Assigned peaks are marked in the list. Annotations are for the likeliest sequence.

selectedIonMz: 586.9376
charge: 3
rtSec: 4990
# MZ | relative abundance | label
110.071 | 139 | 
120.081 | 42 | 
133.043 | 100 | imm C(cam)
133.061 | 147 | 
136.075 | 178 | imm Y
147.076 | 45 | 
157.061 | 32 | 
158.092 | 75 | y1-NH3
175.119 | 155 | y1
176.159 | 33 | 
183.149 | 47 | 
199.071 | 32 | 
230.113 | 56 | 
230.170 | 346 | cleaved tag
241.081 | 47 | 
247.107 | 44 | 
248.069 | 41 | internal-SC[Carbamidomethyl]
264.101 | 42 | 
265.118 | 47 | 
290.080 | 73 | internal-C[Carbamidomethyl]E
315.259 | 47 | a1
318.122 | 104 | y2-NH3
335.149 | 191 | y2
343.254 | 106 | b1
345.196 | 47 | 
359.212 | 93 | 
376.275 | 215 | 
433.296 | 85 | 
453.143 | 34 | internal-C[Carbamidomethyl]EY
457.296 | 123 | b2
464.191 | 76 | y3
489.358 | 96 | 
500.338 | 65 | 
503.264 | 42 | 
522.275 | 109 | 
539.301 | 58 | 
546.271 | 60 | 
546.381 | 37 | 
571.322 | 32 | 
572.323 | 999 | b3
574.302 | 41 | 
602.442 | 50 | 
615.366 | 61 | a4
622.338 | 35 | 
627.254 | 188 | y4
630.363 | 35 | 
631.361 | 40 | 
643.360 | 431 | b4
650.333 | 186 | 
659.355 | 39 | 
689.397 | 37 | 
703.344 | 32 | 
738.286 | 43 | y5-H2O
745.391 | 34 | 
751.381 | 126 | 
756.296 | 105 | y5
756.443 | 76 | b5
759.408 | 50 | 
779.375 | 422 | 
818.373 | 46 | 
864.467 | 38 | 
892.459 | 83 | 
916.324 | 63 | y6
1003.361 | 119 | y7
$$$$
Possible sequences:
* [TMT6plex]-INDALSC[Carbamidomethyl]EYEC[Carbamidomethyl]R, probability 0.99
Modified residues: a TMT 6/10/11-plex tag on the N-terminus, carbamidomethylation on C7 and carbamidomethylation on C11
Calculated mass: 1757.7916 Da
Mass error: -0.3 ppm
Bonds covered: 11 of 11
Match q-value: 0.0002
Protein's organism: Homo sapiens
Precursor neutral mass: 1757.791 Da
Order not shown by the fragments: none

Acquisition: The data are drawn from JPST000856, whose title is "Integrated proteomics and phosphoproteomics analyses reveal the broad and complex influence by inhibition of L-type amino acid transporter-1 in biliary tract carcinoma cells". The sample was sourced from Homo sapiens. Sample details: strain: KKU-213; material: biliary tract cancer cells; extract: whole proteome. The peptides result from digestion with trypsin. Run on Q Exactive.